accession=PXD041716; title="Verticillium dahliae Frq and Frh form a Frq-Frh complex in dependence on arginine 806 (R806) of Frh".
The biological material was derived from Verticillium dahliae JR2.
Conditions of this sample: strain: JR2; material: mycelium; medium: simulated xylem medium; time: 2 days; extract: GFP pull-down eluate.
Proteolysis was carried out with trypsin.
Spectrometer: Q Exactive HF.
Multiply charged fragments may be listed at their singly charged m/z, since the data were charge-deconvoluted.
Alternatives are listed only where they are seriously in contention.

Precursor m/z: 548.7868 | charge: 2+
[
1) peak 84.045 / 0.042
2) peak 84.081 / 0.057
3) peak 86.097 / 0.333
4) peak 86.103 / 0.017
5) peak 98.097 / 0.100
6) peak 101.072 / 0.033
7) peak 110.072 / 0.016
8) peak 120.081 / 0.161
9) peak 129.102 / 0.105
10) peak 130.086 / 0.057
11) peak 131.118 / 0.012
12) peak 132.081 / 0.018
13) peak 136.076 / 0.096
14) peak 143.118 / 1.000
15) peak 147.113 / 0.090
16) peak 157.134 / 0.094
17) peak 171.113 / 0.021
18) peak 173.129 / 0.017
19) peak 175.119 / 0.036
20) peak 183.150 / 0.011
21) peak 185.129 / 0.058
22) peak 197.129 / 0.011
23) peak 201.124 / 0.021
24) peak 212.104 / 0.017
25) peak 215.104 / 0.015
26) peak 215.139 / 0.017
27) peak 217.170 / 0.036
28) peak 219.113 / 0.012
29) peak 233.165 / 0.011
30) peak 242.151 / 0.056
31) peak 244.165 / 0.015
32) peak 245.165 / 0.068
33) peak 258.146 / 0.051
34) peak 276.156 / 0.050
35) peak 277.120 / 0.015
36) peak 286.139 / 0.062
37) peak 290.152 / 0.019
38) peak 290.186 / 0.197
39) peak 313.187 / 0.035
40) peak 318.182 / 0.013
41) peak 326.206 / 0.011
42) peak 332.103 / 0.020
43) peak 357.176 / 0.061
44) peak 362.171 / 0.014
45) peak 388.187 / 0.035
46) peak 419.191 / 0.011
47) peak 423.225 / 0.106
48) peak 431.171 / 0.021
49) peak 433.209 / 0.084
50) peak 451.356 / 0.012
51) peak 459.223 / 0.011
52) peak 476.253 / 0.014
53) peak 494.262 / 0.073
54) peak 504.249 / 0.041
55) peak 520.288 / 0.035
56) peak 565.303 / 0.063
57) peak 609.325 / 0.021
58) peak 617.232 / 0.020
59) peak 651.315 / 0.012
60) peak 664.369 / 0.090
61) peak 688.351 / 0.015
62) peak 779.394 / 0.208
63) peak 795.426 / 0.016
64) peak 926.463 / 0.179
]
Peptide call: (cam)-IFDVAAFEK, probability 85%
Modifications: carbamidomethylation on the N-terminus
Precursor error: -0.9 ppm
Protein match: 60S ribosomal protein L22 (BJF96_g2677, A0A2J8CB22)
Protein positions: 32-40
Taxon: Verticillium dahliae
Measured neutral mass: 1095.559 Da
Fragment assignments:
  84.045 immonium E-H2O
  84.081 immonium K-NH3
  86.097 immonium L/I
  120.081 immonium F
  129.102 y1-H2O
  130.086 y1-NH3
  143.118 a1
  147.113 y1
  171.113 b1
  215.104 internal-DV
  219.113 internal-AF
  242.151 internal-VAA
  258.146 y2-H2O
  276.156 y2
  277.120 internal-FE
  286.139 internal-DVA
  290.152 internal-AAF
  290.186 a2
  318.182 b2
  357.176 internal-DVAA
  362.171 internal-FDV
  419.191 internal-AAFE
  423.225 y3
  433.209 b3
  476.253 y4-H2O
  494.262 y4
  565.303 y5
  664.369 y6
  779.394 y7
  926.463 y8